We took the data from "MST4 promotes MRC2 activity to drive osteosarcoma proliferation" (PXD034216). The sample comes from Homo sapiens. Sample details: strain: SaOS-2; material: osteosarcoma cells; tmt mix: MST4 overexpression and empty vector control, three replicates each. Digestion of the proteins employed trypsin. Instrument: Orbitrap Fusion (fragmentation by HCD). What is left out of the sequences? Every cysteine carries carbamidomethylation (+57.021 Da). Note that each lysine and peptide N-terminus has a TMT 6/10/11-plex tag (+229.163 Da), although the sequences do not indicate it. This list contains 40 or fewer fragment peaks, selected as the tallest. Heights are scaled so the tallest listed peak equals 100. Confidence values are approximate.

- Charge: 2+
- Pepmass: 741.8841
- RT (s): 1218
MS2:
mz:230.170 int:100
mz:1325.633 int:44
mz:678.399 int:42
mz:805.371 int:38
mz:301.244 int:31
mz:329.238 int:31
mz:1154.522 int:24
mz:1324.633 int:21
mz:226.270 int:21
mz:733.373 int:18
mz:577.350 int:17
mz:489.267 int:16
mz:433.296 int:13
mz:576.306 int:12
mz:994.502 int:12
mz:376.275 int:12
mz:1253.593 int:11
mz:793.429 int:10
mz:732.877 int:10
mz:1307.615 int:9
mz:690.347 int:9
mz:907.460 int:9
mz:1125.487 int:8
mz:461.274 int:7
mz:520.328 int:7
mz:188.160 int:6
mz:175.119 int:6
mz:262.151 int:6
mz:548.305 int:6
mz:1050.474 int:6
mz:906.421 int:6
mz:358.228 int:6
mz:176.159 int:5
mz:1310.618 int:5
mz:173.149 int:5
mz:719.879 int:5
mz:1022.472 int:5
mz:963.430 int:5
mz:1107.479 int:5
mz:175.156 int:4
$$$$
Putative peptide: VCSNDTGSGK
Chance of being right: 0.99
Mods: only the fixed ones
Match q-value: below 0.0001
Species: Homo sapiens
Measured neutral mass: 1481.754 Da
Order not fixed by the main ion series: none
Peak identities: {"tag ion": 230.170, "a1": 301.244, "b1": 329.238, "y1": 376.275, "y2": 433.296, "a2": 461.274, "b2": 489.267, "y3": 520.328, "a3": 548.305, "b3": 576.306, "y4": 577.350, "y5": 678.399, "b4": 690.347, "prec-H2O++": 732.877, "prec-NH3++": 733.373, "y6": 793.429, "b5": 805.371, "b6": 906.421, "y7": 907.460, "b7": 963.430, "y8": 994.502, "a8": 1022.472, "b8": 1050.474, "b9": 1107.479, "y9": 1154.522}